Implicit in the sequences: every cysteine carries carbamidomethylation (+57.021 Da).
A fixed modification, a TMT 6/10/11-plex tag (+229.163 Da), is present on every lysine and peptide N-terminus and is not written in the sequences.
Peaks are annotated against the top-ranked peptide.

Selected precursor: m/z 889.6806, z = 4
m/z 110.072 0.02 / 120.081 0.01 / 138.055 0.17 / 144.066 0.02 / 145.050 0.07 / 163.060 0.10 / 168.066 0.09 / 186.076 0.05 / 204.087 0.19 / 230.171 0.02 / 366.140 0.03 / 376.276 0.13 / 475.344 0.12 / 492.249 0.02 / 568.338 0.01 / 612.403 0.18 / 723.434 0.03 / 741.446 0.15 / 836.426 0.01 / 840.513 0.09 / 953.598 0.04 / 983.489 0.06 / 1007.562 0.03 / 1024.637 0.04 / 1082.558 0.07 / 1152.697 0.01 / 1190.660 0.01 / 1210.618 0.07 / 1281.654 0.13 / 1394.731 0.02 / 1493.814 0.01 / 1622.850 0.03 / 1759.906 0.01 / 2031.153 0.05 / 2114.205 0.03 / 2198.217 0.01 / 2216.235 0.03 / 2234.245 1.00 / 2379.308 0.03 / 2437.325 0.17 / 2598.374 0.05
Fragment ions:
| m/z | ion |
|---|---|
| 376.28 | y(1) +K |
| 475.34 | y(2) +V |
| 612.40 | y(3) +H |
| 741.45 | y(4) +E |
| 840.51 | y(5) +V |
| 953.60 | y(6) +L |
| 1024.64 | y(7) +A |
| 1152.70 | y(8) +Q |
| 723.43 | y(4)-18 |
| 568.34 | y(8)-17^2 |
| 138.06 | HexNAc fragment |
| 144.07 | HexNAc fragment |
| 168.07 | HexNAc-2H2O |
| 186.08 | HexNAc-H2O |
| 204.09 | HexNAc |
| 366.14 | HexHexNAc |
| 1190.66 | Y1+Fuc^2 |
| 2031.15 | Y0 |
| 2234.25 | Y1 |
| 2437.33 | Y2 |
| 110.07 | imm. H |
| 120.08 | imm. F |
| 230.17 | intact tag |
Best candidate: TN[Glycan:HexNAc2Hex6Fuc1]STFVQALVEHVK
ID confidence: 90%
Competing matches: -
Formula: C144[13C]8H249N23[15N]2O70; Precursor error: +0.9 ppm; Explained intensity: 77%; Bond coverage: 8 of 13; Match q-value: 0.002; Protein: Prosaposin (PSAP, P07602); Position in protein: 214-227; Taxon: Homo sapiens; Neutral mass: 3554.693 Da; Order not fixed by the main ion series: T1-V6

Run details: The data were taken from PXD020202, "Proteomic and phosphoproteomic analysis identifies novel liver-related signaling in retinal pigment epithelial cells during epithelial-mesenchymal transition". Sample source (organism): Homo sapiens. Recorded for this sample: strain: hiPSC-derived retinal pigment epithelium (from IMR-90 fibroblast iPSCs); material: cells. Digestion: trypsin. Instrument of acquisition: Q Exactive. Multiply charged fragments may be listed at their singly charged m/z, since the data were charge-deconvoluted.